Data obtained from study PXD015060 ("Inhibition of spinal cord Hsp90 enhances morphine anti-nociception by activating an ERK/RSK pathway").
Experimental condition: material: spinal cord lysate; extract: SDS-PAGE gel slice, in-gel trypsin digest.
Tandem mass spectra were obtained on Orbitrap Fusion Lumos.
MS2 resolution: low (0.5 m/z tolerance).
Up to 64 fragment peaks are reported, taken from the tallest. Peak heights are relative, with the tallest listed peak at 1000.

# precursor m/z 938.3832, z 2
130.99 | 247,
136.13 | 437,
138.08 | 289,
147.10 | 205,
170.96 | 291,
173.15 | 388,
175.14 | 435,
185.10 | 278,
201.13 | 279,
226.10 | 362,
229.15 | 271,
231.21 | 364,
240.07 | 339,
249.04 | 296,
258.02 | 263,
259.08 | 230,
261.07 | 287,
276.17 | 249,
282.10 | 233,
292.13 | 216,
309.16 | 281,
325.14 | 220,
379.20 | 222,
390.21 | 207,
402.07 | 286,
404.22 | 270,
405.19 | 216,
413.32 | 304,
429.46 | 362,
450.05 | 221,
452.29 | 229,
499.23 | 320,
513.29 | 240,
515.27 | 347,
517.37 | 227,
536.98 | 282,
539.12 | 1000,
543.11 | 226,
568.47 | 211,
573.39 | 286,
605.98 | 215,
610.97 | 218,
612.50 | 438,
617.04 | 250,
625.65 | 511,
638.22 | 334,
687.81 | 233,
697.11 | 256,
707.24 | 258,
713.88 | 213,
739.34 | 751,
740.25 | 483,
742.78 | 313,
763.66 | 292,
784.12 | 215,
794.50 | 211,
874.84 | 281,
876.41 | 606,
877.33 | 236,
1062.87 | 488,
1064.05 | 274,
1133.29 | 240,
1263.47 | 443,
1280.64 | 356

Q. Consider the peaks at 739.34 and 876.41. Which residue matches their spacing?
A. Peak-to-peak difference 137.07; matches histidine (H), residue mass 137.06.

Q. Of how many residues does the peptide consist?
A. It contains 15 residues.

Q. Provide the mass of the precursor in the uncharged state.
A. 1874.752 Da, the result of (m/z minus 1.00728) times 2.

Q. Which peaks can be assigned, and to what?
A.
y1: 175.14
a2: 249.04
y3: 379.20
b4-H2O: 515.27
y5: 539.12
y6: 638.22
y7: 739.34
y8: 876.41
y8+i: 877.33

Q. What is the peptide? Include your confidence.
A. EFQQS[+79.9663]NWHTVGCGFR [near certain, 99%]

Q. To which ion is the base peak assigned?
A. Ion y5 is the peak at m/z 539.12: the last 5 residues (GCGFR), charge 1+.

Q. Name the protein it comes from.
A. Methionine adenosyltransferase 2 subunit beta (Mat2b, Q99LB6), residues 47 to 61.